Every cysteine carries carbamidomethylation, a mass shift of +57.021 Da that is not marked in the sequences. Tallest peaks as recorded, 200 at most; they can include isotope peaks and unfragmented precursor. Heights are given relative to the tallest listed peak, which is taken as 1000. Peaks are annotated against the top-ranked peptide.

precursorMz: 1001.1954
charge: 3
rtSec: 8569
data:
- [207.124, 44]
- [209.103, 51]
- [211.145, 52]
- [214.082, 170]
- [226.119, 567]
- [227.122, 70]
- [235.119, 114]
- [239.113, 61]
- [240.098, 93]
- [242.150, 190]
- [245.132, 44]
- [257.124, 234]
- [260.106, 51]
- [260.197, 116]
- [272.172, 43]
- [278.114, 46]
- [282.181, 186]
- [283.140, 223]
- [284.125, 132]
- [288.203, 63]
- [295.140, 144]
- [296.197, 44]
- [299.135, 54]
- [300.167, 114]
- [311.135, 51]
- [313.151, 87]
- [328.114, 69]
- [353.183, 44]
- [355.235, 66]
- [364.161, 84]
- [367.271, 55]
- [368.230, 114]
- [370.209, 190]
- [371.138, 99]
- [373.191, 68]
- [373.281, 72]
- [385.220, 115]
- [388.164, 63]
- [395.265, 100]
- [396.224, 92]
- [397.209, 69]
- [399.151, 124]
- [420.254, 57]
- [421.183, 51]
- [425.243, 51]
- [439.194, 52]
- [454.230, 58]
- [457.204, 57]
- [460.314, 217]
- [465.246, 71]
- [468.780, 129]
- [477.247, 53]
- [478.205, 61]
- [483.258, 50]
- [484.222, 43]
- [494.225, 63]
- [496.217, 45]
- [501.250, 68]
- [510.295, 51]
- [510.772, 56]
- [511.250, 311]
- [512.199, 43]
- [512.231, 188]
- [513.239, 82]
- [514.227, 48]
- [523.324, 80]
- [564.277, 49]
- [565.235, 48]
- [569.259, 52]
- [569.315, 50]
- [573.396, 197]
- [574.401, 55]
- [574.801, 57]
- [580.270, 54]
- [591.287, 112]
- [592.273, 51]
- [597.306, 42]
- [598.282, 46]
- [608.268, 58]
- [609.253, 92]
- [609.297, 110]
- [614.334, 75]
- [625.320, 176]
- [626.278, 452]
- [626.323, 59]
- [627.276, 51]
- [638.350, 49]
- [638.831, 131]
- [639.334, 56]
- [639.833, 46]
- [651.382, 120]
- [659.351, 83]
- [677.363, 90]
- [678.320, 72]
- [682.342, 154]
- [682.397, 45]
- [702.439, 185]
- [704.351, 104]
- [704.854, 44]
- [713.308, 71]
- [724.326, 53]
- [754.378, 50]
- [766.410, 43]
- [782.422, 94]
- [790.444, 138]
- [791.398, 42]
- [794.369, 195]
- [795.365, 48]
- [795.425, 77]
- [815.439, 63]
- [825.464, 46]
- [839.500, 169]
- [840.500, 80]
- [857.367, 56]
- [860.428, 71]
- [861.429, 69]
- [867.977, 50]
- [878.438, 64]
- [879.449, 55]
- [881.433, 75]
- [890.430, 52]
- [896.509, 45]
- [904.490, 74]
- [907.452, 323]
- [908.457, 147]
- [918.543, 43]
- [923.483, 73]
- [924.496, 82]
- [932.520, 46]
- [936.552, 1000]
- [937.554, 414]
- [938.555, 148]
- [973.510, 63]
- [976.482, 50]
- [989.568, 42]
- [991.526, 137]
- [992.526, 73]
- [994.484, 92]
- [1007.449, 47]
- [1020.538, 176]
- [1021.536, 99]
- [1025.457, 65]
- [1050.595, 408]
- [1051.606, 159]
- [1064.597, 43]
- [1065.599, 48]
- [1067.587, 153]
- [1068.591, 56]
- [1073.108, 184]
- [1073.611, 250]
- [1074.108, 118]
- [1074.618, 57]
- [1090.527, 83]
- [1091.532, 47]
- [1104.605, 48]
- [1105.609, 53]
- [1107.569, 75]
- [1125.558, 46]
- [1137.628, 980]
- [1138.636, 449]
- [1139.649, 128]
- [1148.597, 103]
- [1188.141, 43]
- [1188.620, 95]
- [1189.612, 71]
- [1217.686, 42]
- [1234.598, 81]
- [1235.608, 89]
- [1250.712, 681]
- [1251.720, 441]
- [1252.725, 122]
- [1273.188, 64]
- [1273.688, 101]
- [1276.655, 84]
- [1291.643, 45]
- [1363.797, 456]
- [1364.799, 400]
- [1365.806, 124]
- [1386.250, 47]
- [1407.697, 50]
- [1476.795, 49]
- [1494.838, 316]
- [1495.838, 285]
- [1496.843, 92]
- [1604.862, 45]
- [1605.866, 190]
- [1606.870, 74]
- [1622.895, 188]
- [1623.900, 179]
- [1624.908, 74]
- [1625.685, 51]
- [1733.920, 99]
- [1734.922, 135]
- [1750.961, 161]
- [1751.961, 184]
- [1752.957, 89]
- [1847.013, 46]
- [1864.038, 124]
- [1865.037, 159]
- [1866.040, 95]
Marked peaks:
ion	m/z
internal PH-28	207.124
b3-18	214.082
internal PQ	226.119
internal PQ M+1	227.122
internal PH	235.119
internal LQ	242.150
internal ML	245.132
internal QQ	257.124
internal QM	260.106
y2	260.197
internal PAL	282.181
internal PQG	283.140
internal DPA	284.125
internal SPQ-18	295.140
internal SNP	299.135
b4-18	311.135
internal SPQ	313.151
internal DDP	328.114
internal LLQ	355.235
internal PHE	364.161
internal LQQ	370.209
internal QML	373.191
y3	373.281
internal QQM	388.164
internal PALL	395.265
internal PQGL	396.224
internal DPAL	397.209
internal DDPA	399.151
y7^2+	420.254
b5-18	439.194
b5	457.204
y4	460.314
y8^2+	468.780
internal PHEL	477.247
internal NPHE	478.205
b6-18	496.217
internal LQQM	501.250
internal PQGLD	511.250
b6	514.227
internal PALLQ	523.324
internal PHELS	564.277
y10^2+	569.315
y5	573.396
y5 M+1	574.401
b7-18	609.297
internal PQGLDD	626.278
internal PQGLDD M+1	627.276
internal PALLQQ	651.382
internal PHELSL	677.363
y12^2+	682.397
y6	702.439
b8-18	724.326
y7	839.500
y7 M+1	840.500
b9	857.367
y8-18	918.543
y16^2+	932.520
y8	936.552
y8 M+1	937.554
y8 M+2	938.555
b11-18	1007.449
b11	1025.457
y9	1050.595
y9 M+1	1051.606
y19-17^2+	1064.597
y19^2+	1073.108
y19^2+ M+1	1073.611
y19^2+ M+2	1074.108
y19^2+ M+3	1074.618
y10	1137.628
y10 M+1	1138.636
y10 M+2	1139.649
y21^2+	1188.141
b13-17	1234.598
b13-17 M+1	1235.608
y11	1250.712
y11 M+1	1251.720
y11 M+2	1252.725
y23^2+	1273.188
y23^2+ M+1	1273.688
y12	1363.797
y12 M+1	1364.799
y12 M+2	1365.806
y13	1494.838
y13 M+1	1495.838
y13 M+2	1496.843
y14-17	1605.866
y14-17 M+1	1606.870
y14	1622.895
y14 M+1	1623.900
y14 M+2	1624.908
y15-17	1733.920
y15-17 M+1	1734.922
y15	1750.961
y15 M+1	1751.961
y15 M+2	1752.957
y16-17	1847.013
y16	1864.038
y16 M+1	1865.037
y16 M+2	1866.040
Best match: GSSPQGLDDPALLQQMLLSNPHELSLLK
Match probability: 99%
Modifications: none
Formula: C131H217N35O43S
Calculated mass: 3000.5590 Da
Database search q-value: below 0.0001
Organism: Dicentrarchus labrax
Observed mass: 3000.564 Da

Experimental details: The sample was prepared from Dicentrarchus labrax. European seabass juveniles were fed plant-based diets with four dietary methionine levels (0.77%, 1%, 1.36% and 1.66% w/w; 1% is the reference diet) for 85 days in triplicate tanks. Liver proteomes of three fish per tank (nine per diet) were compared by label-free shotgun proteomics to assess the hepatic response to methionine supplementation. Conditions of this sample: material: liver; time: 85 days of feeding. The digestion used trypsin. Acquired on Q Exactive.